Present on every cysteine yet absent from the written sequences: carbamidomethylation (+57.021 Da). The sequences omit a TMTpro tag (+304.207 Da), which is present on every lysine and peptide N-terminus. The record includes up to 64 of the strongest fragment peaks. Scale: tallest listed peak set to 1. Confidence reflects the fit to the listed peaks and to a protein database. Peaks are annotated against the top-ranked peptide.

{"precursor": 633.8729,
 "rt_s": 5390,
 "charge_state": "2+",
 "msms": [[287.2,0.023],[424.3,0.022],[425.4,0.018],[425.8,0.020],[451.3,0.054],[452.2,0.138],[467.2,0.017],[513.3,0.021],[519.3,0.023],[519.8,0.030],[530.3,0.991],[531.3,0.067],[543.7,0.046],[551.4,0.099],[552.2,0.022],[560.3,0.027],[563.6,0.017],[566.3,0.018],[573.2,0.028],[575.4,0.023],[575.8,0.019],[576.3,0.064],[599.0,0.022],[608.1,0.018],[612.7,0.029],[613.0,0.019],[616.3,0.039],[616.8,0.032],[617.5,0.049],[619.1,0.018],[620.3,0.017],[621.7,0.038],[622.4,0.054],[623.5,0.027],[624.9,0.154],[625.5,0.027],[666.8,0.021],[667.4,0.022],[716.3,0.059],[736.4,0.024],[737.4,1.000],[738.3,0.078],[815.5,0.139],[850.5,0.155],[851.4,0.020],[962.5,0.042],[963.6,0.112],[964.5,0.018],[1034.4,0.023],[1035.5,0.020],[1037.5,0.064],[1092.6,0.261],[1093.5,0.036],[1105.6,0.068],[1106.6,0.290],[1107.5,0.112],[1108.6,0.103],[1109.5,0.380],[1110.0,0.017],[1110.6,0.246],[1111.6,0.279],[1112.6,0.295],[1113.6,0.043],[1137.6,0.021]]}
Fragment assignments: 530.3 is y4, 716.3 is y6, 815.5 is y7, 452.2 is b1, 551.4 is b2, 622.4 is b3, 737.4 is b4, 850.5 is b5, 963.6 is b6, 1092.6 is b7, 287.2 is y2-17, 513.3 is y4-17, 424.3 is a1, 624.9 is parent-18^2, 531.3 is y4 iso1, 552.2 is b2 iso1, 623.5 is b3 iso1, 738.3 is b4 iso1, 851.4 is b5 iso1, 964.5 is b6 iso1, 1093.5 is b7 iso1
Candidate sequences:
- FVADLLER [0.99]
Chemical formula: C52[13C]7H96N12[15N]2O16 | Monoisotopic mass: 1265.7304 Da | Explained intensity: 56% | Backbone bonds with an ion: 7 of 7 | Protein: DNA polymerase III subunit gamma/tau (dnaX, A0ABY3WTU4) | Species: Streptomyces formicae | Residues whose order the peaks leave open: none

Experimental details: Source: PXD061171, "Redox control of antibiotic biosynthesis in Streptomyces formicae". Sample organism: Streptomyces formicae. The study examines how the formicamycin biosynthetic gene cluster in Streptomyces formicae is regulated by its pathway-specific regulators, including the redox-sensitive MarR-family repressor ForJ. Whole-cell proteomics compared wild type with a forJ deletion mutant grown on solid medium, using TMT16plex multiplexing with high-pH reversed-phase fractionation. The enzyme used for digestion was trypsin. Recorded with CID fragmentation (instrument: Orbitrap Eclipse). MS2 resolution: low (0.5 m/z tolerance).